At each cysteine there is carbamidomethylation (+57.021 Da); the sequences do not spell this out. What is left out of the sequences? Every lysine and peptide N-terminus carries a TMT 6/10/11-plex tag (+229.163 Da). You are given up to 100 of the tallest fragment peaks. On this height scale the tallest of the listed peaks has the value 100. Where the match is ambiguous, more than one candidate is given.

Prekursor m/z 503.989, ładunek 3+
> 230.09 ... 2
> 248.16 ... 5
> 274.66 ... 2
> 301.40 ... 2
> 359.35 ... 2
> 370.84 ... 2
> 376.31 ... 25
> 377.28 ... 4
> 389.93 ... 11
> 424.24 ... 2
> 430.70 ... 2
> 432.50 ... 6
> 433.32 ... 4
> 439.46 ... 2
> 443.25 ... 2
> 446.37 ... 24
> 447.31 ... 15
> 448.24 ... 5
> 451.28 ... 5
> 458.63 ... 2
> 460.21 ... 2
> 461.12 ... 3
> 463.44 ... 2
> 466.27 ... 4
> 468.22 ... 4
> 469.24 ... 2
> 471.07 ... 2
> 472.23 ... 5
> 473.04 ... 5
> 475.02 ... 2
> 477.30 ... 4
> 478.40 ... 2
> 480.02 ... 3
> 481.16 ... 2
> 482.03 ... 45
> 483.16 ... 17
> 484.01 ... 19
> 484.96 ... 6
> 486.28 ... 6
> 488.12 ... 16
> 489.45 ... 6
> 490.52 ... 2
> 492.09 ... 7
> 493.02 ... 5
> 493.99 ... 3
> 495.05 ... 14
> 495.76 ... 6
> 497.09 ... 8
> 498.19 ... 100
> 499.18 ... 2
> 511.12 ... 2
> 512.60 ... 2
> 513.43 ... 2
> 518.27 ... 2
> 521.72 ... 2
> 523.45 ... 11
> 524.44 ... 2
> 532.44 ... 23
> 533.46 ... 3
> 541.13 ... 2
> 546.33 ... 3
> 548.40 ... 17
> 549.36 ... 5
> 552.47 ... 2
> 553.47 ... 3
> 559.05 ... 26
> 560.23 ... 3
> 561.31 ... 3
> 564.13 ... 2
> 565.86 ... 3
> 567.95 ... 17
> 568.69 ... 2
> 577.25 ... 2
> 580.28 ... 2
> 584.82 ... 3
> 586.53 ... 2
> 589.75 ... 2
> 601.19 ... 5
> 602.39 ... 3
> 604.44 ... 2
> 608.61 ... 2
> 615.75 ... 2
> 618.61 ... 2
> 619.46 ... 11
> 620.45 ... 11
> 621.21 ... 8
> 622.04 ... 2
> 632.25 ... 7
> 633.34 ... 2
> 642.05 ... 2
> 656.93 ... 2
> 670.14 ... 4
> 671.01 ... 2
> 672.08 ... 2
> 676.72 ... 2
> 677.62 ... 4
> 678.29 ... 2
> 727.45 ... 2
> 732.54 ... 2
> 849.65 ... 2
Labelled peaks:
y1	376.31
y3	548.40
y4	619.46
b5(2+)	389.93
b6(2+)	446.37
b7(2+)	482.03
b8(2+)	532.44
b9(2+)	567.95
b9-H2O(2+)	559.05
a3 or b8-H2O(2+)	523.45
parent-H2O(3+)	498.19
y1 isotope	377.28
y3 isotope	549.36
Match: HIANLLATAK
Certainty: very strong, 98%
PTMs: only the fixed ones; Calculated mass: 1508.9444 Da; Backbone bonds with an ion: 5 of 9; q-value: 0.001; Protein match: NAD-capped RNA hydrolase NUDT12 (NUDT12, Q9BQG2); Protein's organism: Homo sapiens; Order not shown by the fragments: H1-L5

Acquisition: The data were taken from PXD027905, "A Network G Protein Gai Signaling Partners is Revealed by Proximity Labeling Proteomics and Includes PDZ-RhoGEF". The sample analysed here came from Homo sapiens. Cleavage enzyme: trypsin. Instrument = Orbitrap Fusion; fragmentation = CID. Expect fragment mass errors of up to 0.5 m/z.